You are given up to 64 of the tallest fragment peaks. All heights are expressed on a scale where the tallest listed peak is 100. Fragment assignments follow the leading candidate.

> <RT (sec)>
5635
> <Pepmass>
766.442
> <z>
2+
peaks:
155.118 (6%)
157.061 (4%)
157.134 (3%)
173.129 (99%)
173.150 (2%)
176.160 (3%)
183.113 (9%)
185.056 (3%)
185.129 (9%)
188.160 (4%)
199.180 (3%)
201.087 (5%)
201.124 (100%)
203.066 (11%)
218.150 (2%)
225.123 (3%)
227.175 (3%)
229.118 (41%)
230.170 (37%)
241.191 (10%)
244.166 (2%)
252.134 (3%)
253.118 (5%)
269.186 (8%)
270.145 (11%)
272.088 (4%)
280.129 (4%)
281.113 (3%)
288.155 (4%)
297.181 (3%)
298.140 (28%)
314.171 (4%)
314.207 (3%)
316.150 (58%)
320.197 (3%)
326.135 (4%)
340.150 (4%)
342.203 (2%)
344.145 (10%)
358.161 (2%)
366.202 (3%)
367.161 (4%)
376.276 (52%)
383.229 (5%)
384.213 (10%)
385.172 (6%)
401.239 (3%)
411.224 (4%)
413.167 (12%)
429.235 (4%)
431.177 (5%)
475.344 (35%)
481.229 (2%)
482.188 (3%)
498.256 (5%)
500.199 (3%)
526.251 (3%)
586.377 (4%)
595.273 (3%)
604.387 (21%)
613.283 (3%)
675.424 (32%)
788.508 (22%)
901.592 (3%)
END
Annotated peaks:
376.28  y1 +K(tmt)
475.34  y2 +V
604.39  y3 +E
675.42  y4 +A
788.51  y5 +I
901.59  y6 +I
201.12  b2 +SL
316.15  b3 +D
429.24  b4 +L
586.38  y3-H2O
183.11  b2-H2O
298.14  b3-H2O
411.22  b4-H2O
526.25  b5-H2O
613.28  b6-H2O
173.13  a2
288.16  a3
401.24  a4
157.13  internal IA-CO
185.06  internal DS-H2O
185.13  internal IA
199.18  internal II-CO
201.09  internal AE
203.07  internal DS
227.18  internal II
229.12  internal LD
314.17  internal IAE
314.21  internal SII
342.20  internal LDL
344.15  internal DLD
431.18  internal DLDS
230.17  intact tag
Possible sequences:
#1 SLDLDSIIAEVK(tmt) (99%)
Formula: C65[13C]4H119N14[15N]O23; Calculated monoisotopic mass: 1530.8708 Da; Explained intensity: 81%; Bonds covered: 9 of 11; Taxon: Homo sapiens; Measured neutral mass: 1530.869 Da

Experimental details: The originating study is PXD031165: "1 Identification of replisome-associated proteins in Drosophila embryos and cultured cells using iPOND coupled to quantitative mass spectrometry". The biological source of the sample is Drosophila melanogaster. Conditions of this sample: material: whole embryos; time: 3-5 h after egg laying (post-MZT); extract: iPOND streptavidin pull-down of EdU-labelled nascent chromatin; multiplexed conditions: EdU pulse and thymidine chase replicates. Protein digestion was performed with trypsin. Fragmentation by HCD.